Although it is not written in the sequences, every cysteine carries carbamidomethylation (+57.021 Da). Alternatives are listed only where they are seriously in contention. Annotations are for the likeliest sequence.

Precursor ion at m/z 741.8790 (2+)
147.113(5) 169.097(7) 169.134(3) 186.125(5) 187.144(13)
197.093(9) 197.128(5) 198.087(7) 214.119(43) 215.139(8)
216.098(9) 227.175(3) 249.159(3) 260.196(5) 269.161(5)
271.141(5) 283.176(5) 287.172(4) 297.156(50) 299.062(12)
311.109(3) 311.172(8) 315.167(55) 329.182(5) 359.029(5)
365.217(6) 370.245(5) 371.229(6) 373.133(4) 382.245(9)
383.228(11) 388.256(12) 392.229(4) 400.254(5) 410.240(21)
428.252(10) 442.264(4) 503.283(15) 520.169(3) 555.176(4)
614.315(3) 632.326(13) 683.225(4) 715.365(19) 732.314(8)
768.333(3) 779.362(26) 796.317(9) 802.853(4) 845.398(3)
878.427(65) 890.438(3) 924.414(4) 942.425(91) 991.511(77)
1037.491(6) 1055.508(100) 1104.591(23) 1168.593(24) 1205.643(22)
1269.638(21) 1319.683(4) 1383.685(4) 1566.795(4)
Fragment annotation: 147.113 y1, 260.196 y2, 388.256 y3, 503.283 y4, 632.326 y5, 779.362 y6, 942.425 y7, 1055.508 y8, 1168.593 y9, 1269.638 y10, 1383.685 y11, 214.119 b2, 315.167 b3, 428.252 b4, 370.245 y3-H2O, 371.229 y3-NH3, 614.315 y5-H2O, 715.365 y6-CH4SO, 878.427 y7-CH4SO, 924.414 y7-H2O, 991.511 y8-CH4SO, 1037.491 y8-H2O, 1104.591 y9-CH4SO, 1205.643 y10-CH4SO, 1319.683 y11-CH4SO, 197.093 b2-NH3, 297.156 b3-H2O, 410.240 b4-H2O, 186.125 a2, 287.172 a3, 400.254 a4, 187.144 int TI-CO, 197.128 int TI-H2O, 198.087 int NT-H2O, 215.139 int TI, 216.098 int NT, 227.175 int II, 311.109 int YM(+15.99), 311.172 int NTI-H2O, 329.182 int NTI, 373.133 int EDQ, 442.264 int NTII, 520.169 int M(+15.99)EDQ, 555.176 int YM(+15.99)ED
Suggested sequence: VNTIIYM(+15.99)EDQLK - 0.99
Modified residues: oxidation on M7 | Elemental formula: C65H107N15O22S | Mass error: -0.1 ppm | Intensity explained: 88% | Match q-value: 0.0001 | Species: Trichoplusia ni | Measured neutral mass: 1481.743 Da | Stretches of unproven order: none

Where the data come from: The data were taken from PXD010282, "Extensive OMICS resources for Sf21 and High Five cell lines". Species listed for the study: Spodoptera frugiperda and Trichoplusia ni. Sample details: strain: High Five; material: cells; extract: tryptic peptides, high pH reversed-phase prefractionated; method: MaxQuant Andromeda peak list, HCD FTMS. The peptides come from proteins digested with trypsin. The peak lists were processed by MaxQuant, which moves fragments of known charge to their 1+ m/z.